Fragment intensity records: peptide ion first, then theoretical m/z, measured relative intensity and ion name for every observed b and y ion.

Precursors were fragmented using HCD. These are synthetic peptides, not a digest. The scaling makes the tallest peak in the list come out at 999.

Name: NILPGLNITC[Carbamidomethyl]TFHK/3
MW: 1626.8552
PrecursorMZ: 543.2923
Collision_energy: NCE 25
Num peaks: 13
147.113 20 y1
228.134 300 b2
284.172 20 y2
341.218 120 b3
495.293 20 b5
595.803 30 y10++
644.329 999 y11++
692.318 20 y5
700.871 779 y12++
793.366 90 y6
906.450 30 y7
1020.493 30 y8
1190.599 10 y10

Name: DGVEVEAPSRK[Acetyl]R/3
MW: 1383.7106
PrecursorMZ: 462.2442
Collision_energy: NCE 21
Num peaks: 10
173.056 40 b2
272.124 90 b3
343.209 20 y5++
378.727 60 y6++
401.167 30 b4
443.249 170 y7++
492.783 300 y8++
557.304 999 y9++
606.838 70 y10++
635.349 20 y11++

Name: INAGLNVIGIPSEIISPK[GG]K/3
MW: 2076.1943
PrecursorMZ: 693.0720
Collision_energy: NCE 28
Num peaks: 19
147.113 160 y1
228.134 210 b2
486.303 280 y3
556.819 999 y9++
573.336 539 y4
613.361 60 y10++
682.388 220 b7
686.420 440 y5
698.414 60 y12++
795.472 70 b8
799.504 170 y6
804.970 50 y14++
852.494 290 b9
928.546 80 y7
965.578 240 b10
1015.578 130 y8
1112.631 789 y9
1278.705 70 b13
1282.737 160 y11